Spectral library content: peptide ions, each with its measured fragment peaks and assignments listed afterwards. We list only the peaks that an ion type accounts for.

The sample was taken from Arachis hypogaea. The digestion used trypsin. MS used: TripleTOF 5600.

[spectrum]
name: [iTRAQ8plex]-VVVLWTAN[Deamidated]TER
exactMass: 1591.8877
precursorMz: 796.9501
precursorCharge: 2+
- 159.095 21% <imm W>
- 175.121 23% <y1>
- 404.278 66% <b1>
- 405.208 100% <y3>
- 520.242 15% <y4>
- 602.420 17% <b3>
- 1188.689 20% <b8>
- 1189.622 21% <y10>
How sure: 0.99

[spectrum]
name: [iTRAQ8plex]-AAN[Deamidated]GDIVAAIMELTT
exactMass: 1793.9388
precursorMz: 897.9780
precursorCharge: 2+
- 203.102 3% <y2-H2O>
- 215.138 6% <int LT>
- 217.135 3% <int IM-CO>
- 221.111 4% <y2>
- 245.131 4% <int IM>
- 261.089 17% <int ME>
- 316.185 4% <y3-H2O>
- 374.173 13% <int IME>
- 376.241 6% <b1>
- 447.283 3% <b2>
- 475.220 4% <int MELT>
- 544.289 3% <b3-H2O>
- 562.305 7% <b3>
- 576.268 2% <y5-H2O>
- 734.358 34% <b5>
- 847.440 51% <b6>
- 888.972 3% <precursor-H2O 2+>
- 889.462 4% <precursor-NH3 2+>
- 946.510 28% <b7>
- 1017.547 34% <b8>
- 1088.583 100% <b9>
- 1201.662 77% <b10>
- 1332.715 4% <b11>
- 1461.743 7% <b12>
- 1675.863 10% <b14>
How sure: 0.99